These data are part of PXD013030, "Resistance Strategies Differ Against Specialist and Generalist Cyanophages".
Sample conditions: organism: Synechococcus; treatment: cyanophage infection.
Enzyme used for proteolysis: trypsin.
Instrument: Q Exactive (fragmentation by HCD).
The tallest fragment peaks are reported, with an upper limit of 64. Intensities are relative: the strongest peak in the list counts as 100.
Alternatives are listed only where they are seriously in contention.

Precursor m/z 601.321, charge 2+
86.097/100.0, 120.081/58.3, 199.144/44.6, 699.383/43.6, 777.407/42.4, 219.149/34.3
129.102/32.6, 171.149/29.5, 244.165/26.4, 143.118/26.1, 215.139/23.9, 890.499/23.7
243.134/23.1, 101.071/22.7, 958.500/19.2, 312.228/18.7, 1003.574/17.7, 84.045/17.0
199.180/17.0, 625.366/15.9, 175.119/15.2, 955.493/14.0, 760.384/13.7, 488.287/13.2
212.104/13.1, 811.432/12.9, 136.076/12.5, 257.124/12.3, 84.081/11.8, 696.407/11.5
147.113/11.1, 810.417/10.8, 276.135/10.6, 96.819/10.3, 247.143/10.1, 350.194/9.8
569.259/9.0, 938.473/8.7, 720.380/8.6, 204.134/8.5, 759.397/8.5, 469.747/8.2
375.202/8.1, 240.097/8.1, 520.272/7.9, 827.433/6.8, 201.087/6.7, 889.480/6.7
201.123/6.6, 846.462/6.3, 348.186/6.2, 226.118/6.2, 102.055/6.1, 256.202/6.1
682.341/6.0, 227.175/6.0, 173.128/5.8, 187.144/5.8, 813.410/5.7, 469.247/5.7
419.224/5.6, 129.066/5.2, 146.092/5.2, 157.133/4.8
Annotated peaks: 147.113 = y1 +K | 244.165 = y2 +P | 488.287 = y4 +PF | 699.383 = y6 +PN | 350.194 = y6++ | 827.433 = y7 +Q | 955.493 = y8 +Q | 247.143 = b2 +VF | 375.202 = b3 +Q | 129.102 = y1-H2O | 810.417 = y7-NH3 | 938.473 = y8-NH3 | 219.149 = a2 | 84.045 = Q-NH3 immonium | 84.081 = K-NH3 immonium | 101.071 = Q immonium | 120.081 = F immonium
Ranked matches:
1. VFQQPNPFPK: 99%
Modifications: none | Monoisotopic mass: 1200.6291 Da | Share of listed intensity explained: 33% | Specificity: one end was not made by the enzyme | Order not shown by the fragments: V1-F2, P5-N6, P7-F8